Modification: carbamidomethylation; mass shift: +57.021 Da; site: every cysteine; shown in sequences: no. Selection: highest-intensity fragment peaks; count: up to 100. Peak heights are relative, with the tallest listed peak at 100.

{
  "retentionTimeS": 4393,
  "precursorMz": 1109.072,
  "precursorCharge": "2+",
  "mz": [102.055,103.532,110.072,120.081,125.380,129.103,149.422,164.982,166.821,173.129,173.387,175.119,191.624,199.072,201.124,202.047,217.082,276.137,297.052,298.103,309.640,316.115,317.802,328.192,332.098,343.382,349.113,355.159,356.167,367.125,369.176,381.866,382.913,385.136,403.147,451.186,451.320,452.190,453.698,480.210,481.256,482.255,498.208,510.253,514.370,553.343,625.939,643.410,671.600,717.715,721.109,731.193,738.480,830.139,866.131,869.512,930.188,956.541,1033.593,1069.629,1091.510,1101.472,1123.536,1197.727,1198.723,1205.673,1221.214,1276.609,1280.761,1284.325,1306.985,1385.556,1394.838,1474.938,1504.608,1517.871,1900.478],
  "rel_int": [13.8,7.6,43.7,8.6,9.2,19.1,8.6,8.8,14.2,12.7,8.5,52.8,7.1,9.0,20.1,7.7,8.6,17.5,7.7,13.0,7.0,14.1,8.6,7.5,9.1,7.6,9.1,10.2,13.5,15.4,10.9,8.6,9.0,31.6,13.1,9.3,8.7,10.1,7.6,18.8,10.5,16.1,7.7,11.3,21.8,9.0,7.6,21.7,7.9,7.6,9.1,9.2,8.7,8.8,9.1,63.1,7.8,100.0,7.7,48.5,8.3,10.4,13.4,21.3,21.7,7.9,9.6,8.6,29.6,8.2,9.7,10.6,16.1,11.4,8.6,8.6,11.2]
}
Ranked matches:
- EGESLEDLM[+15.9949]KLSPEELLLR	high, 99%
Modifications: oxidation on M9
Chemical formula: C95H161N23O35S
Calculated mass: 2216.1246 Da
Source protein: Plastin-2 (LCP1, P13796)
Position in protein: 254-272
Taxon: Homo sapiens
Precursor neutral mass: 2216.129 Da
Ion assignments:
  175.12 y1
  514.37 y4
  643.41 y5
  869.51 y7
  956.54 y8
  1069.63 y9
  1197.73 y10
  316.12 b3
  403.15 b4
  1280.76 y11-CH4SO
  298.10 b3-H2O
  385.14 b4-H2O
  102.06 a1
  1198.72 y10 M+1

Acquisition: This one is from Homo sapiens. The sample: clinical group: histologically normal; time: adult; material: B cells; extract: basic reversed-phase peptide fractionation; method: basic reversed-phase fractionation, LTQ Orbitrap Velos; fraction: 01. Digestion protease: trypsin. The experiment used HCD for fragmentation.